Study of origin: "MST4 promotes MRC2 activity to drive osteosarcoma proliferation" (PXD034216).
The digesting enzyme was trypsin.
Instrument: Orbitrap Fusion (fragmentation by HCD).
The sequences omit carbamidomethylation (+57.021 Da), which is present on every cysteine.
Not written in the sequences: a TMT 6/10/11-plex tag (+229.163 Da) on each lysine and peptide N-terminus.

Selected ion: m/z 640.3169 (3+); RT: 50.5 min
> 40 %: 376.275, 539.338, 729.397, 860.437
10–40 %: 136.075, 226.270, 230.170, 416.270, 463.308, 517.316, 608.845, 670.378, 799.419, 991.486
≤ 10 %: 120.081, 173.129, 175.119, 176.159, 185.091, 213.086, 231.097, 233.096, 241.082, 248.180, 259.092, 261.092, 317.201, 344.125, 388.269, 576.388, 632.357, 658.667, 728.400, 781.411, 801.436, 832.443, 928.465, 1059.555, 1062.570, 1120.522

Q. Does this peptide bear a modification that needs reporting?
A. No reportable modification.

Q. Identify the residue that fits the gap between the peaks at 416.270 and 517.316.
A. Delta = 101.046; match: threonine (T) (residue mass 101.048).

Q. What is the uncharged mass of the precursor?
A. 1917.929 Da = 3 × (m/z − 1.00728).

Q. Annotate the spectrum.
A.
mz,ion
136.075,immonium Y
185.091,internal-PD-CO
213.086,internal-PD
230.170,cleaved tag
231.097,internal-EE-CO
233.096,internal-ME-CO
241.082,internal-EE-H2O
259.092,internal-EE
261.092,internal-ME
317.201,b1
344.125,internal-PDM
376.275,y1
416.270,b2
517.316,b3
539.338,y2
670.378,y3
729.397,b5
781.411,y4-H2O
799.419,y4
832.443,a6
860.437,b6
928.465,y5
991.486,b7
1120.522,b8

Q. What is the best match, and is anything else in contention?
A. SVTPDMMEEMYK
Confidence: 99%